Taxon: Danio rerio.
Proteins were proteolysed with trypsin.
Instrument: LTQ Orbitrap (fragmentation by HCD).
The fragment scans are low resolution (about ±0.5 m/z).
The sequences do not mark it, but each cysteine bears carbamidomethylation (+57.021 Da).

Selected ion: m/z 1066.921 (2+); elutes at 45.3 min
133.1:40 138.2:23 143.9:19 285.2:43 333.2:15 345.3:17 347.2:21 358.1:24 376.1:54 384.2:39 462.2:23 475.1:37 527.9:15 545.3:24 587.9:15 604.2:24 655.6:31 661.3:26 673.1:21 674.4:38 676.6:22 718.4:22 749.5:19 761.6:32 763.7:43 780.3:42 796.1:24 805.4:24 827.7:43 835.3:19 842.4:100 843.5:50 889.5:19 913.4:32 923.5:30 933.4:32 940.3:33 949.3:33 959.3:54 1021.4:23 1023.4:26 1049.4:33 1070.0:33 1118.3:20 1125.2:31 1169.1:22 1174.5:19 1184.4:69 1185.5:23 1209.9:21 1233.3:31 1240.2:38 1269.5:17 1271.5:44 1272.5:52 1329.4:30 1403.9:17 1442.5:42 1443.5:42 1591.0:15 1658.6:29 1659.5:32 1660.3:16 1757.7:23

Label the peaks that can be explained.
347.2 is y3 +EAK, 462.2 is y4 +D, 780.3 is y7 +CSA, 940.3 is y8 +C, 1184.4 is y10 +PF, 1271.5 is y11 +S, 1442.5 is y13 +GN, 1658.6 is y15 +SE, 1757.7 is y16 +V, 959.3 is y17++ +C, 376.1 is b3 +NTC, 475.1 is b4 +V, 949.3 is b9, 358.1 is b3-H2O, 673.1 is b6-H2O, 1185.5 is y10 isotope, 1443.5 is y13 isotope, 1659.5 is y15 isotope

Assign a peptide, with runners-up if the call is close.
  NTCVSEGNSPFCCSADEAK 99%

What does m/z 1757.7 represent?
m/z 1757.7 = y16; the last 16 residues (VSEGNSPFCCSADEAK), charge 1+.